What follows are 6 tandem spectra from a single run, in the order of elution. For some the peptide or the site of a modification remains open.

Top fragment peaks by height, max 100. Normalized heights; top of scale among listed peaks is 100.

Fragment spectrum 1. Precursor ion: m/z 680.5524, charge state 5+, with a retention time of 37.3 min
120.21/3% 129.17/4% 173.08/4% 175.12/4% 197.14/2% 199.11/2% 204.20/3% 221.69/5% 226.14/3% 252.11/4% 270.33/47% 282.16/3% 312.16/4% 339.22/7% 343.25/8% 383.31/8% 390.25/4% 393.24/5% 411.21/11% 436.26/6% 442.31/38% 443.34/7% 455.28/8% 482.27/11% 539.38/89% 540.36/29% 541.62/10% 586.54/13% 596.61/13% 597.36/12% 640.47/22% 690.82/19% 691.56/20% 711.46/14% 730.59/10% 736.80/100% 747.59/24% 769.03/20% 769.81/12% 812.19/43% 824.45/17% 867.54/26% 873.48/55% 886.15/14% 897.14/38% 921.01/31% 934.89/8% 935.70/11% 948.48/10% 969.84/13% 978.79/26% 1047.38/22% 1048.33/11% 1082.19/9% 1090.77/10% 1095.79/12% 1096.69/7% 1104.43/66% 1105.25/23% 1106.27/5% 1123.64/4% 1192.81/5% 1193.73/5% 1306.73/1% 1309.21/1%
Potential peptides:
1) NHRVSAGR[Methyl]GSISSGLEFVSHNPPSEAATPPVAR 45%
2) NHR[Methyl]VSAGRGSISSGLEFVSHNPPSEAATPPVAR 35%
3) something unlisted 20%
These differ only in where the modification sits.
Marked peaks (best match): 736.80 b21^3 | 539.38 y5 | 1104.43 b21^2 | 873.48 b25^3 | 270.33 y5^2 | 812.19 b16^2 | 897.14 b26^3 | 442.31 y4 | 540.36 y5 isotope | 978.79 b19^2 | 747.59 b15^2 | 1047.38 b20^2 | 640.47 y6 | 769.03 b22^3 | 690.82 b14^2 | 711.46 y7 | 969.84 b19-H2O^2 | 1082.19 y21^2 | 934.89 b18^2 | 443.34 y4 isotope | 221.69 y4^2 | 390.25 b3-H2O | 175.12 y1 | 173.08 y3^2 | 252.11 b2 | 120.21 immonium F | 1306.73 y13

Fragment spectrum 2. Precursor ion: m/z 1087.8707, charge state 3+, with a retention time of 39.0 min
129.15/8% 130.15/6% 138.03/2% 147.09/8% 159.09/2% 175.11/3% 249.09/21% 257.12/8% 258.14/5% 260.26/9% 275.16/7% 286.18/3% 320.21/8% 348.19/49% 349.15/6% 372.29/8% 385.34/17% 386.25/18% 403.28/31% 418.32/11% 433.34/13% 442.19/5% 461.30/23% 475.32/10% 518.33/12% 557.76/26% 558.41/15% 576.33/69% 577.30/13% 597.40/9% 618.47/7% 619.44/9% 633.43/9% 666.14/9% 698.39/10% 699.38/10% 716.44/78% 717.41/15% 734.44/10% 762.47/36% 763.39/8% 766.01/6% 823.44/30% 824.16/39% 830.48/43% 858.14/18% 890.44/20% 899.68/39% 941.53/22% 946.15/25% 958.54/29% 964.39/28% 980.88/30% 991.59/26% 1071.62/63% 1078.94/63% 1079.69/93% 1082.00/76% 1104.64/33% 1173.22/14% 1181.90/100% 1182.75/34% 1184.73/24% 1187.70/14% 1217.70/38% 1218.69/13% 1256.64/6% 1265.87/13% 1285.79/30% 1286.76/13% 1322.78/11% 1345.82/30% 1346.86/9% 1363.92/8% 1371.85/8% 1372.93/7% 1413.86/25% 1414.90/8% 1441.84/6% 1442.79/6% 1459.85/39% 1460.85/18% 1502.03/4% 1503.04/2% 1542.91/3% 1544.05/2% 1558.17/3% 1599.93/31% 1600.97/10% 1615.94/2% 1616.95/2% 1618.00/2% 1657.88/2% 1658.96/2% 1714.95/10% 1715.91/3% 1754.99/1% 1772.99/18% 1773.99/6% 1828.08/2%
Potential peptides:
1) RTMRPTQKDSETVDEDEEVDPALTVGTIK via the M+1 peak 85%
2) RTMRPTQ[Deamidated]KDSETVDEDEEVDPALTVGTIK 10%
A deamidated peptide is hard to tell from a heavier isotope of the unmodified one.
Modifications: none
Marked peaks (best match): 1181.90 b20^2 | 716.44 b12^2 | 899.68 y9 | 823.44 b14^2 | 557.76 b9^2 or y11^2 | 1184.73 b10-NH3 | 1265.87 b22^2 | 418.32 y4 | 260.26 y2 | 666.14 b11^2 | 147.09 y1 | 372.29 b6^2 or b3-NH3 | 129.15 a1 or y1-H2O | 1371.85 y13 | 618.47 y6 | 1256.64 b22-H2O^2 | 1441.84 b26-H2O^2 | 766.01 b13^2 | 1502.03 y27^2 | 1558.17 b28^2 | 1616.95 y15 isotope | 1615.94 y15

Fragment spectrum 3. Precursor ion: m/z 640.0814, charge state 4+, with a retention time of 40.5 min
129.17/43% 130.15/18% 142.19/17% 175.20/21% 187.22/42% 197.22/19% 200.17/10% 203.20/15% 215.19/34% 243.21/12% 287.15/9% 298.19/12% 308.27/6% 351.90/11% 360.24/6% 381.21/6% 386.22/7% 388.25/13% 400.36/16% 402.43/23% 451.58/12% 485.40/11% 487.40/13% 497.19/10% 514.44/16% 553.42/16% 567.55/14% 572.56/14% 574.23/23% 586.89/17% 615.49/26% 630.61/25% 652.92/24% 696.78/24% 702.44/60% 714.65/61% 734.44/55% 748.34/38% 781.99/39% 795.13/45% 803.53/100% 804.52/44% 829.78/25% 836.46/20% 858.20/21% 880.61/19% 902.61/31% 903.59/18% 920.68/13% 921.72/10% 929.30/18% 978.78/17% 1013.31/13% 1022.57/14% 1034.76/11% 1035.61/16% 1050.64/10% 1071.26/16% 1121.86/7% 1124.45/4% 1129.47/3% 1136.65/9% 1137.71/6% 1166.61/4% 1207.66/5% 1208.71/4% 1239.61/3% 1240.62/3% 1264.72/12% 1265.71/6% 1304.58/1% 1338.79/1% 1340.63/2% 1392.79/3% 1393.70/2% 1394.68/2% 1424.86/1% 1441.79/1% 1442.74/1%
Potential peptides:
1) LTTTGQVTS[Phospho]PVKGASFVTSTNPRK 95%
Modifications: phosphorylation on S9
Marked peaks: 803.53 y7 | 714.65 y20^3 | 702.44 y6 | 795.13 y15^2 | 804.52 y7 isotope | 129.17 y1-H2O | 187.22 a2 | 781.99 y22^3 | 748.34 y21^3 | 215.19 b2 | 902.61 y8 | 615.49 y5 | 829.78 y16-H3PO4^2 | 696.78 y13^2 | 652.92 y18^3 | 402.43 y7^2 | 197.22 b2-H2O | 903.59 y8 isotope | 929.30 y17^2 | 978.78 y18^2 | 514.44 y4 | 1071.26 y20^2 | 400.36 y3 | 1022.57 b20^2 | 298.19 b3-H2O | 1264.72 y12 | 351.90 y6^2 | 1136.65 y10 | 1121.86 y21^2 | 1265.71 y12 isotope | 1137.71 y10 isotope | 308.27 y5^2 | 1207.66 y11 | 1208.71 y11 isotope | 1392.79 y13 | 1393.70 y13 isotope

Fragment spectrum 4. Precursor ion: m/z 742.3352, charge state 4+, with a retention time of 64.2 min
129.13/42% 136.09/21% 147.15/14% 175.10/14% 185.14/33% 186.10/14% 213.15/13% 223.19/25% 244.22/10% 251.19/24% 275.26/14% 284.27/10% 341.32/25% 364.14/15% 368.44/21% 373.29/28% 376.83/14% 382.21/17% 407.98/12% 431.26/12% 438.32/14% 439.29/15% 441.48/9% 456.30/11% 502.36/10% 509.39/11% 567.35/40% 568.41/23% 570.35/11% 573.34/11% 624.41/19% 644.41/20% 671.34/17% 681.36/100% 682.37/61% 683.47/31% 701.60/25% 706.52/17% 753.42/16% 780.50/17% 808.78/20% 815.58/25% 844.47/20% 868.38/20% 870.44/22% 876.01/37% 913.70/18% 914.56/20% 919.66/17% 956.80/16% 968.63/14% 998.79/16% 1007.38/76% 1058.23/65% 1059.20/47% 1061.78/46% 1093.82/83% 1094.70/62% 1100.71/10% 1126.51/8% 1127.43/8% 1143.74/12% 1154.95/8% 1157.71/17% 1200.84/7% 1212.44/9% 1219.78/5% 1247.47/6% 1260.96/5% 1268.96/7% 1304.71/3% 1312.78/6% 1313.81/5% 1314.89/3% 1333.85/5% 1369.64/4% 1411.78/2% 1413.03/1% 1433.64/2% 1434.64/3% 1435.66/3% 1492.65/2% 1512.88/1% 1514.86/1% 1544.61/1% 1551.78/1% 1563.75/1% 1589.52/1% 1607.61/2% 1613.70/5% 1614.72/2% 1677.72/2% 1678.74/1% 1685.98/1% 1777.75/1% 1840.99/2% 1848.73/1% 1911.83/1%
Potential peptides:
1) HIMGQNVADYMRYLM[Oxidation]EEDEDAYKK via the M+1 peak 85%
2) HIMGQNVADYM[Oxidation]RYLMEEDEDAYKK via the M+1 peak 15%
These differ only in where the modification sits.
Modifications: oxidation on M15
Marked peaks (best match): 681.36 b6 | 1093.82 y17^2 | 1058.23 y16^2 | 129.13 y1-H2O | 567.35 b5 | 341.32 b6^2 | 223.19 a2 | 251.19 b2 | 136.09 immonium Y | 868.38 y7 | 844.47 y13-H2O^2 | 624.41 y5 | 780.50 b7 | 382.21 b3 | 753.42 y6 | 439.29 b4 | 364.14 b3-H2O | 275.26 y2 | 438.32 y3 | 147.15 y1 | 509.39 y4 | 284.27 b5^2 | 1126.51 y9 | 1369.64 y11-NH3

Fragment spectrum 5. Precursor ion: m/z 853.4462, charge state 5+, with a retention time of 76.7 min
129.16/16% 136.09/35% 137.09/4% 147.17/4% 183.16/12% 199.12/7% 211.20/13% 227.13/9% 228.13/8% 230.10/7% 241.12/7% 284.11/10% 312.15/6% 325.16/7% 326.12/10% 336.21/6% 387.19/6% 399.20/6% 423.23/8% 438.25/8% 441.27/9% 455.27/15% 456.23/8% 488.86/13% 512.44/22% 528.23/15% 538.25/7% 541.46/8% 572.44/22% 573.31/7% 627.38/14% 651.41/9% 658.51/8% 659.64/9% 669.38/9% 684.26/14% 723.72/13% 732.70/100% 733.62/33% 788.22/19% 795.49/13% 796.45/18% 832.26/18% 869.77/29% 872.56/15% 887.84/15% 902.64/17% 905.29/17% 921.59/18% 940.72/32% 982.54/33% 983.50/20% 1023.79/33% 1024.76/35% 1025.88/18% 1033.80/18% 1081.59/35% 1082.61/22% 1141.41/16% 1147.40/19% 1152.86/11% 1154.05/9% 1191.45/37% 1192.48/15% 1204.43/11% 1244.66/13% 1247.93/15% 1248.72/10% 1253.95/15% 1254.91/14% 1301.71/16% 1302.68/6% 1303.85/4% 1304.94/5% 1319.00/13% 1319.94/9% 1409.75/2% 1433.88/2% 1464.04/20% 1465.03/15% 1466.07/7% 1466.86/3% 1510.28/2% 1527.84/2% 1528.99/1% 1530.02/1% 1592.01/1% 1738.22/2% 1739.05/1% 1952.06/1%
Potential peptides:
1) KYYPTAEEVYGPEVETIVQEEDTQPLTEPIIKPVKTK via the M+1 peak 75%
2) KYYPTAEEVYGPEVETIVQ[Deamidated]EEDTQPLTEPIIKPVKTK 10%
3) something unlisted 15%
A deamidated peptide is hard to tell from a heavier isotope of the unmodified one.
Marked peaks (best match): 732.70 y13^2 | 1081.59 b9 | 136.09 immonium Y | 1024.76 y18-H2O^2 | 982.54 b8 | 1023.79 y9 | 512.44 y9^2 | 572.44 y5 | 1082.61 b9 isotope | 983.50 b8 isotope | 1464.04 y13 | 1147.40 y20^2 | 1033.80 y18^2 | 1301.71 b11 | 129.16 y1-H2O | 455.27 b3 | 1253.95 y11 | 1465.03 y13 isotope | 684.26 y12^2 | 1254.91 y11 isotope | 627.38 y11^2 | 1319.00 y23^2 | 1244.66 b10 | 1152.86 y10 | 651.41 b11^2 | 1154.05 y10 isotope | 438.25 b3-NH3 | 541.46 b9^2 | 230.10 y2-H2O | 573.31 y5 isotope | 1302.68 b11 isotope | 147.17 y1 | 1527.84 b13 | 1528.99 b13 isotope | 1592.01 y14

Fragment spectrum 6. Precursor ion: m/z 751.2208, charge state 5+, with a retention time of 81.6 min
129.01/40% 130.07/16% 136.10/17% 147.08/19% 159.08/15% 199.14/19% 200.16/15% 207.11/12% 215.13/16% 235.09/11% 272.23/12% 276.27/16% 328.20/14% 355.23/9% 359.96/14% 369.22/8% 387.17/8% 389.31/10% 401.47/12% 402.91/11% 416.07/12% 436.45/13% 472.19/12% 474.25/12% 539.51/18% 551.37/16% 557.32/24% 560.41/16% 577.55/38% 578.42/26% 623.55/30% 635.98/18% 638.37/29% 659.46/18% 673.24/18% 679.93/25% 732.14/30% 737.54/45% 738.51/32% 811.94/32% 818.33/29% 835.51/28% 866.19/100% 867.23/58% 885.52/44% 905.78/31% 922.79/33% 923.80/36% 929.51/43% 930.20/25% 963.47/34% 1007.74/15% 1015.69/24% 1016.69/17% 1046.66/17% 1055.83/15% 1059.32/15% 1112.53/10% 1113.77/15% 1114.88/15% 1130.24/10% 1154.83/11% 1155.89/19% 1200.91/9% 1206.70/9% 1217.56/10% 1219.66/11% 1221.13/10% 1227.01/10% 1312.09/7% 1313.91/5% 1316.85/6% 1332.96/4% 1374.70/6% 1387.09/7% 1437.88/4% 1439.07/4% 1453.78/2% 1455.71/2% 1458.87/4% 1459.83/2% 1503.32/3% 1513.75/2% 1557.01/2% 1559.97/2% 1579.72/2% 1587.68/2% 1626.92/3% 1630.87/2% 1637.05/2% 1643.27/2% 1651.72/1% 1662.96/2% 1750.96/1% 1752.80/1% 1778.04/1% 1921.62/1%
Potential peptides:
1) VVRVPSVPETELTDQAWLPAGVRVPLHQVPYAVK via the M+1 peak 98%
Modifications: none
Marked peaks: 866.19 y16^2 | 737.54 b7 | 129.01 y1-H2O | 577.55 y5 | 963.47 b9 | 922.79 y17^2 | 638.37 b6 | 930.20 y25^3 | 1015.69 y18^2 | 147.08 y1 | 199.14 b2 | 136.10 immonium Y | 1046.66 b10-H2O | 551.37 b5 | 276.27 b5^2 | 159.08 immonium W | 1059.32 b19^2 or b29^3 | 402.91 y7^2 | 355.23 b3 | 369.22 b7^2

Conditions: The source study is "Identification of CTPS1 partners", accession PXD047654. The origin of the sample is Homo sapiens. Sample conditions: strain: HEK293T; material: cells; extract: GFP-Trap immunoprecipitate, on-bead tryptic digest. Digestion of the proteins employed trypsin. The measurements used Orbitrap Fusion as the mass spectrometer and HCD for fragmentation. Fragment masses are of low resolution, good to about 0.5 m/z.